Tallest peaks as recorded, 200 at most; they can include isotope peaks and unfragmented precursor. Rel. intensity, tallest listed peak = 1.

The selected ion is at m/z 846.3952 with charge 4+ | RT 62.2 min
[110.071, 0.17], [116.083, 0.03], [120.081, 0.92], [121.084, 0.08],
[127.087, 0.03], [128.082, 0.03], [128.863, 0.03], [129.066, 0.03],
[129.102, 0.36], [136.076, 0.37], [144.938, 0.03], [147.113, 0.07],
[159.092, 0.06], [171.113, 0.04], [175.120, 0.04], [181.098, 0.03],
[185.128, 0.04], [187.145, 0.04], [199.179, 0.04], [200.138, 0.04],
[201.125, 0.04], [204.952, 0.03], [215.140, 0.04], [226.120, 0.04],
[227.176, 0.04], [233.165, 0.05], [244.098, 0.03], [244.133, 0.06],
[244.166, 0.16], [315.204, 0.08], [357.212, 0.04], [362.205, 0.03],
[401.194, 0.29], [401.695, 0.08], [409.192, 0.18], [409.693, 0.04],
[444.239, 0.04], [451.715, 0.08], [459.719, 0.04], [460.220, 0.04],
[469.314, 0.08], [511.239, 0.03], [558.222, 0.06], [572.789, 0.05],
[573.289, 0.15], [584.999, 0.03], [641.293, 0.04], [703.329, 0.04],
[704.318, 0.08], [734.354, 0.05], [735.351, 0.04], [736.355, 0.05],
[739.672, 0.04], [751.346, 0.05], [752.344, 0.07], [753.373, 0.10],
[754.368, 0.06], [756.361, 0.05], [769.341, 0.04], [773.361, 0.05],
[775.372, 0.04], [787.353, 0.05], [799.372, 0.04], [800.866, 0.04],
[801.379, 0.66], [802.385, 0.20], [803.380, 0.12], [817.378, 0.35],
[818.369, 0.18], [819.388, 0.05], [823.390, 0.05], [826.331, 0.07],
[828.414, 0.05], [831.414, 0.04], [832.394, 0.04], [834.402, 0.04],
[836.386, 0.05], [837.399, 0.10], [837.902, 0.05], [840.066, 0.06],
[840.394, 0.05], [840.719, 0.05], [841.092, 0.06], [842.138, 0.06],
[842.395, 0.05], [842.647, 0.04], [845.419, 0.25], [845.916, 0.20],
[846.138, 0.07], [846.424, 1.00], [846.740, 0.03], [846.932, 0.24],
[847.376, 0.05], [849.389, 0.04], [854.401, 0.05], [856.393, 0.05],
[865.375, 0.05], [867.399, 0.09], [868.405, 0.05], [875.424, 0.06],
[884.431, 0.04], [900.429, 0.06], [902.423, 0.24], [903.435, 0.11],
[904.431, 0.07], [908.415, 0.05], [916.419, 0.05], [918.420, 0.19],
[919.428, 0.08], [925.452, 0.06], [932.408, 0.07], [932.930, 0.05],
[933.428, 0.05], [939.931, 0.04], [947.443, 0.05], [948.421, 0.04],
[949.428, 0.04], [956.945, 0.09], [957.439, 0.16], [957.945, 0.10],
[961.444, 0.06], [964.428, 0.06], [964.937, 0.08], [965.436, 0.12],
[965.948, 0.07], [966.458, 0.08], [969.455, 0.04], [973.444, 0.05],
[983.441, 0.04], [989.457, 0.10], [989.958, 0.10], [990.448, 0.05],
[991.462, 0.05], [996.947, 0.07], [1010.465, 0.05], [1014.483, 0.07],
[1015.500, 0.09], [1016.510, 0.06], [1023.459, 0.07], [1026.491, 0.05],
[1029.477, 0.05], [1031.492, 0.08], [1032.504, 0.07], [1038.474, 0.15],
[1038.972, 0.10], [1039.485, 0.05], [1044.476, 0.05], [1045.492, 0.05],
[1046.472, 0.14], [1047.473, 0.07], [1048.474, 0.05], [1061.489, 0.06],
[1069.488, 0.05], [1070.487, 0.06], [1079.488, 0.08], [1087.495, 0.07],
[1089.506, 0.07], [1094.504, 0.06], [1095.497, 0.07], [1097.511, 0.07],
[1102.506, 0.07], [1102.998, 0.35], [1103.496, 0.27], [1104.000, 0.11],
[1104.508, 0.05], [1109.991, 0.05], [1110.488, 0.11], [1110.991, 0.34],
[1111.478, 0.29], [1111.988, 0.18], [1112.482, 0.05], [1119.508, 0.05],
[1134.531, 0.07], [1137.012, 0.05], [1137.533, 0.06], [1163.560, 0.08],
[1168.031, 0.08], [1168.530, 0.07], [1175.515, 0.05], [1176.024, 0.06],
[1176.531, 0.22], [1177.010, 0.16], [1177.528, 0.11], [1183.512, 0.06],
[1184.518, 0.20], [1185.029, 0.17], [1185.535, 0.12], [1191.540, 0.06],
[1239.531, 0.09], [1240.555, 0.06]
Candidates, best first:
- IDKTDYMVGSYGPRAEEYEFLTPM(ox)EEAPK, good
Molecular formula: C150H224N34O51S2
Theoretical neutral mass: 3381.5421 Da
Error: +2.8 ppm
Explained intensity: 33%
Cleavages seen: 16 of 28
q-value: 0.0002
Species: Mus musculus
Precursor neutral mass: 3381.552 Da
Stretches of unproven order: I1-K3, T4-D5, V8-G9, Y11-E17, P23-E25
Assignments: imm(F) at 120.081, imm(F)+i at 121.084, y1-H2O at 129.102, imm(Y) at 136.076, y1 at 147.113, a2 at 201.125, y2 at 244.166, y3 at 315.204, b3 at 357.212, int. FLT at 362.205, y7^2 at 409.192, y7^2+i at 409.693, y4 at 444.239, y8^2 at 459.719, y8^2+i at 460.220, b5 at 573.289, b6 at 736.355, y20^3 at 787.353, y7-H2O at 799.372, y7 at 817.378, b15-NH3^2 at 819.388, parent-NH3^4 at 842.138, parent-NH3^4+i at 842.395, parent-NH3^4+2i at 842.647, b7-H2O at 849.389, b7 at 867.399, b7+i at 868.405, y8-H2O at 900.429, y8 at 918.420, y8+i at 919.428, b17-NH3^2 at 948.421, b8-NH3 at 949.428, b17^2 at 956.945, b17^2+i at 957.439, b17^2+2i at 957.945, y16-H2O^2 at 969.455, y9-NH3 at 1014.483, b26^3 at 1023.459, b18-H2O^2 at 1029.477, b18^2 at 1038.474, b18^2+i at 1038.972, b28^3 at 1079.488, b19^2 at 1102.998, b19^2+i at 1103.496, b19^2+2i at 1104.000, b19^2+3i at 1104.508, y19^2 at 1137.012, b20-NH3^2 at 1168.031, b20-NH3^2+i at 1168.530, b20^2 at 1176.531

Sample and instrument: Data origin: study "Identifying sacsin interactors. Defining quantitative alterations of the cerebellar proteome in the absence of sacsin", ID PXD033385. The study covers Homo sapiens and Mus musculus. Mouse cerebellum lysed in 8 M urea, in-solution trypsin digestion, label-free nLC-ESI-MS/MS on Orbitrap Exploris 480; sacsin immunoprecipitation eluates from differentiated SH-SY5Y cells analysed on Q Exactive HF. Conditions of this sample: strain: C57BL/6; material: cerebellum; genotype: wild type; extract: whole tissue lysate (8 M urea); method: Orbitrap Exploris 480. The digest was prepared with trypsin. Fragmentation | HCD.